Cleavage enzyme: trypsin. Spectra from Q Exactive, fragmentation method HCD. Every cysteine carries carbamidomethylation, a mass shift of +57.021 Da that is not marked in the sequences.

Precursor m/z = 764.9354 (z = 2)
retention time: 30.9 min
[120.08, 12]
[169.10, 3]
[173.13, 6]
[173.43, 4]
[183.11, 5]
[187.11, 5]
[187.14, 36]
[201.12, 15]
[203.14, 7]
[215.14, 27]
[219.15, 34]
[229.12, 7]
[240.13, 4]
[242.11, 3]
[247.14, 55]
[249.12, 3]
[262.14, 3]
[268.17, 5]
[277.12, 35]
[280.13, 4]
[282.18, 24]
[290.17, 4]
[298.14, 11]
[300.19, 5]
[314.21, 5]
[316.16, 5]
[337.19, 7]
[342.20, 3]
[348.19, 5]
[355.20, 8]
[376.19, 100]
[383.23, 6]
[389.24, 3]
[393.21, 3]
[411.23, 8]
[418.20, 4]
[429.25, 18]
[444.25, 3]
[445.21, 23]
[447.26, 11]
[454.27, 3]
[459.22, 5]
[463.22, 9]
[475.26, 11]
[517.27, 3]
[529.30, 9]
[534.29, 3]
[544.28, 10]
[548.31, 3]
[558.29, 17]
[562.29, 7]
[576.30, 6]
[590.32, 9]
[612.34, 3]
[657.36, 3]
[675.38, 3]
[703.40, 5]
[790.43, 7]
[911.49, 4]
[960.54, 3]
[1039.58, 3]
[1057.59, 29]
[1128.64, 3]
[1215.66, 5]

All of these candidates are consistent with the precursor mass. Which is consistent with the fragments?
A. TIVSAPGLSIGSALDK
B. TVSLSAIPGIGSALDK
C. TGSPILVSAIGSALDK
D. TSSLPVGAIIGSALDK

TIVSAPGLSIGSALDK, candidate A. A count of matched b and y ions gives 11 for A, 5 for B, 4 for C and 3 for D.

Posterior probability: 99%
Fragment assignments: 262.14 (y2 +DK), 590.32 (y6), 703.40 (y7 +I), 790.43 (y8 +S), 960.54 (y10 +GL), 1057.59 (y11 +P), 529.30 (y11^2), 1128.64 (y12 +A), 1215.66 (y13 +S), 215.14 (b2 +TI), 314.21 (b3 +V), 1039.58 (y11-H2O), 383.23 (b4-H2O), 454.27 (b5-H2O), 187.14 (a2), 268.17 (int PGL), 282.18 (int IVS-H2O), 300.19 (int IVS), 355.20 (int VSAP)